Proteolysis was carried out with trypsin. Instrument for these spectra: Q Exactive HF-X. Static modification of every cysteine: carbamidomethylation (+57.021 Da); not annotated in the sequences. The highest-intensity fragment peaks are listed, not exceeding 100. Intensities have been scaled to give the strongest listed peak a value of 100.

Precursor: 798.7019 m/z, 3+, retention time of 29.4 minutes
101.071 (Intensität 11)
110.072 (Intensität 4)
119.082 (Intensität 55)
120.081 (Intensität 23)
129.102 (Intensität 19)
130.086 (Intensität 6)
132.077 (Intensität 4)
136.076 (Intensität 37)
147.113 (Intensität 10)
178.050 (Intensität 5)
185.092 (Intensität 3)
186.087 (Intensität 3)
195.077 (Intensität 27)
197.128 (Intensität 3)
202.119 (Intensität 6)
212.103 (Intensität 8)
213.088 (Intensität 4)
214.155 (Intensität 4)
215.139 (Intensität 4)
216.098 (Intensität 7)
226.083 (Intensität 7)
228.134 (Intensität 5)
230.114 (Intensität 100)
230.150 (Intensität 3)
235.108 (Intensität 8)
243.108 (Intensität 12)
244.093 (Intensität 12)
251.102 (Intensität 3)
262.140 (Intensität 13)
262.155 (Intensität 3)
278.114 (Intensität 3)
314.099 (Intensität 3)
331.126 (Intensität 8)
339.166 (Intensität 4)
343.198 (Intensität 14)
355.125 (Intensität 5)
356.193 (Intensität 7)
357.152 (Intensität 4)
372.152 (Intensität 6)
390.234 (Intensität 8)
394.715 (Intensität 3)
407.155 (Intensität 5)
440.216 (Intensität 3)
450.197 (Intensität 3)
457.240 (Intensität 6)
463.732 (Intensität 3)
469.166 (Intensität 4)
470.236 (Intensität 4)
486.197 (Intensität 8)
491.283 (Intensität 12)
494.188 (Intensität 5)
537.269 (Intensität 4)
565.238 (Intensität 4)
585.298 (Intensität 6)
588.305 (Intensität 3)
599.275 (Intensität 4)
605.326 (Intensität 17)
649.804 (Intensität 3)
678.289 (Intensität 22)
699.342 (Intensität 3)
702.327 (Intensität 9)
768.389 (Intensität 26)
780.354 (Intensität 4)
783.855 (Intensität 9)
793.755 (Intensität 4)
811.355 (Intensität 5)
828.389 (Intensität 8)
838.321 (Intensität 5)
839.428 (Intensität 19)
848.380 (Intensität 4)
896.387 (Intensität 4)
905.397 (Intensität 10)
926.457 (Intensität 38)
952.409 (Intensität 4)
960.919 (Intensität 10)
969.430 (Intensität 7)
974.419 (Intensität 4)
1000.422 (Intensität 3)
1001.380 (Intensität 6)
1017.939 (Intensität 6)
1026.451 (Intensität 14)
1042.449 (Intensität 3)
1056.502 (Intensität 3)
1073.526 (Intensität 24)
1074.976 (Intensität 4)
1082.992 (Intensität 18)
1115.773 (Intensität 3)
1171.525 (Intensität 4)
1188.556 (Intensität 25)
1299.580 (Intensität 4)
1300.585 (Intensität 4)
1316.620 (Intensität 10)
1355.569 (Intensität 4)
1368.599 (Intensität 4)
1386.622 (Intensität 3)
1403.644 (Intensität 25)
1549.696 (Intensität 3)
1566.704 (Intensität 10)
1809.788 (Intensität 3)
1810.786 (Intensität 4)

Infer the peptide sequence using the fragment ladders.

The precursor appears at m/z 798.7019 with charge 3+; its neutral mass is 2393.084 Da.

y ladder from the C-terminus, baseline water + proton = 19.018:
y1 147.113: +128.095 = K
y2 262.140: +115.027 = D
y3 390.234: +128.094 = K
y4 491.283: +101.049 = T
y5 605.326: +114.043 = N
y6 768.389: +163.063 = Y
y7 839.428: +71.039 = A
y8 926.457: +87.029 = S
y9 1073.526: +147.069 = F
y10 1188.556: +115.030 = D
y11 1316.620: +128.064 = Q
y12 1403.644: +87.024 = S
y13 1566.704: +163.060 = Y
y15 1809.788: +243.084 = possibly D + Q, or E + N, or G + W (order not shown)
Intact peptide (MH+) less the final y ion: 584.30 = residues left unassigned

b series, read from the N-terminus, starting from a proton (1.007):
b2 230.114: +229.107 = possibly Q + T (order not shown)
b3 343.198: +113.084 = L/I
b4 457.240: +114.042 = N
b5 585.298: +128.058 = Q
b6 699.342: +114.044 = N
b7 828.389: +129.047 = E

Sequence with mass gaps: [229.107 Da]LNQNEYSQDFSAYNTKDK. L = Leu or Ile.

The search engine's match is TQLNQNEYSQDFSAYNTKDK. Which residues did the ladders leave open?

229.107: TQ, 229.106 by calculation
The peptide's calculated mass is 2393.077 Da.

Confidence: firm
Assigned peaks: imm. Q (101.071); imm. F (120.081); y1-H2O (129.102); y1-NH3 (130.086); imm. Y (136.076); y1 (147.113); a2 (202.119); b2-H2O (212.103); b2-NH3 (213.088); internal SQ (216.098); internal NE-H2O (226.083); internal LN (228.134); b2 (230.114); internal TK (230.150); internal FS (235.108); internal NQ (243.108); internal NE (244.093); internal YS (251.102); y2 (262.140); internal YN (278.114); internal SQD (331.126); b3 (343.198); internal QLN (356.193); internal NQN (357.152); internal QNE (372.152); y3 (390.234); internal NEY (407.155); b4-NH3 (440.216); internal AYNT (450.197); b4 (457.240); y8^2 (463.732); internal LNQN (470.236); internal NQNE (486.197); y4 (491.283); internal NEYS (494.188); y9^2 (537.269); b5 (585.298); y5-NH3 (588.305); y5 (605.326); y11-H2O^2 (649.804); b6 (699.342); y12^2 (702.327); y6 (768.389); y13^2 (783.855); b7-NH3 (811.355); b7 (828.389); y7 (839.428); y14^2 (848.380); y15-H2O^2 (896.387); y15^2 (905.397); y8 (926.457); y16-NH3^2 (960.919); y16^2 (969.430); b8-NH3 (974.419); y17-NH3^2 (1017.939); y17^2 (1026.451); y9-NH3 (1056.502); y9 (1073.526); y18^2 (1082.992); y10-NH3 (1171.525); y10 (1188.556); y11-NH3 (1299.580); y11-NH3 13C (1300.585); y11 (1316.620); y12-NH3 (1386.622); y12 (1403.644); y13-NH3 (1549.696); y13 (1566.704); y15 (1809.788); y15 13C (1810.786)